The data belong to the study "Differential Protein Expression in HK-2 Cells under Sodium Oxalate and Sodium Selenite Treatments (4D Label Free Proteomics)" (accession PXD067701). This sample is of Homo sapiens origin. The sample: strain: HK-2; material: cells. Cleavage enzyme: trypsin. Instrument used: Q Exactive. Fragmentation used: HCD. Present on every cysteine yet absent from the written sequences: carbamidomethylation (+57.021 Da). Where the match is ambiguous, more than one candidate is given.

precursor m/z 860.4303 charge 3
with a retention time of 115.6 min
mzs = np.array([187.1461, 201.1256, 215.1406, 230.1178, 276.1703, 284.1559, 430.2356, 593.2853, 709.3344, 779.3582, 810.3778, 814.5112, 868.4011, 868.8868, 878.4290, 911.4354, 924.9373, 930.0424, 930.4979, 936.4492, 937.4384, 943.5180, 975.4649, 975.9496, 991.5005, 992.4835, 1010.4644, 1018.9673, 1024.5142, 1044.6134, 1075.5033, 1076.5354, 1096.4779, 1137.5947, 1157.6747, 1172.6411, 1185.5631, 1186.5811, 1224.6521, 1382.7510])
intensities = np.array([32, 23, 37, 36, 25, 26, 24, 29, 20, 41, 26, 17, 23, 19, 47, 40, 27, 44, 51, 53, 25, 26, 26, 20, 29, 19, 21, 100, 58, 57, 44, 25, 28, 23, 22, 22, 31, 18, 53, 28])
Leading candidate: LSTQISTLECNFGHIVWTEGMR (90%)
Modified residues: only the fixed ones
Formula: C112H175N31O35S2
Calculated monoisotopic mass: 2578.2308 Da
Precursor mass error: +14.8 ppm
Intensity explained: 37%
Cleavages seen: 10 of 21
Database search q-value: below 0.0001
Protein: Midasin (MDN1, Q9NU22)
Protein positions: 1349-1370
Organism: Homo sapiens
Fragment annotation:
1018.9673  y17++
878.4290  y7
1075.5033  y18++
779.3582  y6
1185.5631  y10
991.5005  y8
593.2853  y10++
924.9373  y15++
284.1559  b3-H2O
975.4649  y16++
430.2356  b4
201.1256  b2
868.4011  y14++
1010.4644  y17-NH3++